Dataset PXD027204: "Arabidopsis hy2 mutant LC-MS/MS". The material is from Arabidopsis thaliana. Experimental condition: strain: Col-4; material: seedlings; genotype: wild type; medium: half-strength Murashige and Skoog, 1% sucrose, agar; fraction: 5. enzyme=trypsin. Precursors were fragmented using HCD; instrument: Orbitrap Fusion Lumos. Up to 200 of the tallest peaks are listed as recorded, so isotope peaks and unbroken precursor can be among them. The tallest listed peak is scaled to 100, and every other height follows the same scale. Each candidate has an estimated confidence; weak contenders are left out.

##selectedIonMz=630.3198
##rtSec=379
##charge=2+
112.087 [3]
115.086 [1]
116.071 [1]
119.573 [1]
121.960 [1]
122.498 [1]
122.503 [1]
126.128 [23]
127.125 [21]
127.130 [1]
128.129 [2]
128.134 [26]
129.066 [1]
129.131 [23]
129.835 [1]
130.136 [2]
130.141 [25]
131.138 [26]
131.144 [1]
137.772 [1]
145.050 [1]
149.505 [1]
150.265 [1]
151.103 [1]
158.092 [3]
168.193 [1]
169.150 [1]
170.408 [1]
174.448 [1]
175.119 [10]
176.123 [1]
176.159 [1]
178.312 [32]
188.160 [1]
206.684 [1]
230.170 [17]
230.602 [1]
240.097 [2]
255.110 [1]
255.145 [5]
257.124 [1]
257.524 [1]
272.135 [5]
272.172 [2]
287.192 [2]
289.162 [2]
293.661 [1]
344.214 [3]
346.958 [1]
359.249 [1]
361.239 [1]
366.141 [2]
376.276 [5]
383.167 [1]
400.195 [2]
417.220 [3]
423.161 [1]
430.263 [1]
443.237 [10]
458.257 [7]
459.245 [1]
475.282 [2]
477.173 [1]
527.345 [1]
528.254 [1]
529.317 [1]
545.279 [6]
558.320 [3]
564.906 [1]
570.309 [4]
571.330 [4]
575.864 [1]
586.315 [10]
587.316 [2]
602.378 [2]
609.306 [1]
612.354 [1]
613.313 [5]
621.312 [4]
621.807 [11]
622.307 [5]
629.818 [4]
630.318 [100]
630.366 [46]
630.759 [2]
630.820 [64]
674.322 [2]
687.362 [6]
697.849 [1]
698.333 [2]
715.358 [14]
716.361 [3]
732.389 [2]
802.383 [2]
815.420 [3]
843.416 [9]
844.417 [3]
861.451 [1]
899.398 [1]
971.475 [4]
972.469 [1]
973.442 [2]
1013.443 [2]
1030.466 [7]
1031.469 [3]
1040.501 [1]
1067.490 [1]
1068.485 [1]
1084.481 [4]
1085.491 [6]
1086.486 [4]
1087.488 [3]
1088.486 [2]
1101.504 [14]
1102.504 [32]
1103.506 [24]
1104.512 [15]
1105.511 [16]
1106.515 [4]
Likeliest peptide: (tmt)-GGNQEQQNR (confidence 0.99)
Error: +2.6 ppm | Share of listed intensity explained: 60% | Order not fixed by the main ion series: none
Peak annotations: 175.119 -> y1+, 289.162 -> y2+, 417.220 -> y3+, 545.279 -> y4+, 674.322 -> y5+, 802.383 -> y6+, 973.442 -> y8+, 287.192 -> b1+, 344.214 -> b2+, 458.257 -> b3+, 586.315 -> b4+, 715.358 -> b5+, 843.416 -> b6+, 971.475 -> b7+, 158.092 -> y1-NH3+, 272.135 -> y2-NH3+, 400.195 -> y3-NH3+, 528.254 -> y4-NH3+, 899.398 -> y7-NH3+, 698.333 -> b5-NH3+, 1068.485 -> b8-NH3+, 430.263 -> a3+, 558.320 -> a4+, 687.362 -> a5+, 815.420 -> a6+, 621.312 -> prec-H2O++, 621.807 -> prec-NH3++, 630.318 -> prec++, 112.087 -> imm(R-NH3), 230.170 -> intact tag, 126.128 -> tag reporter, 127.125 -> tag reporter, 127.130 -> tag reporter, 128.129 -> tag reporter, 128.134 -> tag reporter, 129.131 -> tag reporter, 130.136 -> tag reporter, 130.141 -> tag reporter, 131.138 -> tag reporter, 131.144 -> tag reporter, 176.123 -> y1+ iso1, 587.316 -> b4+ iso1, 622.307 -> prec-NH3++ iso1, 630.820 -> prec++ iso1, 716.361 -> b5+ iso1, 844.417 -> b6+ iso1, 972.469 -> b7+ iso1